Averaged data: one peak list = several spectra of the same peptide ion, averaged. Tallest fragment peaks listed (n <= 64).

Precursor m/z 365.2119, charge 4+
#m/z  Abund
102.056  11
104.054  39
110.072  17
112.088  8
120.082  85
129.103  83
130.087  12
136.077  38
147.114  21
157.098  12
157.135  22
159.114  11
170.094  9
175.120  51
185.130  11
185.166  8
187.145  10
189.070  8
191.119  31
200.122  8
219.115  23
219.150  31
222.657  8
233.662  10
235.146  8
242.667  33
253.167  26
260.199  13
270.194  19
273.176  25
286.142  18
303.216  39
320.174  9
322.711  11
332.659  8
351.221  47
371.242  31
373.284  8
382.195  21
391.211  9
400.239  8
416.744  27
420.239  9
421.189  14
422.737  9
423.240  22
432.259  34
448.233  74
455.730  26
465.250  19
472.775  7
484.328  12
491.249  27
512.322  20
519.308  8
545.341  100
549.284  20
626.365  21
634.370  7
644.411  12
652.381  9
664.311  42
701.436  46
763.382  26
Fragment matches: y1 = 175.12 | y2 = 303.22 | y3 = 432.26 | y4 = 545.34 | y4++ = 273.18 | y5 = 644.41 | y5++ = 322.71 | y6 = 701.44 | y6++ = 351.22 | y7++ = 416.74 | b2 = 270.19 | b3++ = 200.12 | b4 = 512.32 | b5 = 626.37 | y8-NH3++ = 465.25 | b2-NH3 = 253.17 | b3-H2O++ = 191.12 | a3 = 371.24 | a4 = 484.33 | int. GV-CO = 129.10 | int. GV = 157.10 | int. MG = 189.07 | imm. E = 102.06 | imm. M = 104.05 | imm. R-NH3 = 112.09
Peptide call: LRELNMGVLEKR, secure, 99%
Calculated monoisotopic mass: 1456.8184 Da; Order not shown by the fragments: L1-R2

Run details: Derived from Escherichia coli. MS2 fragmentation method: HCD.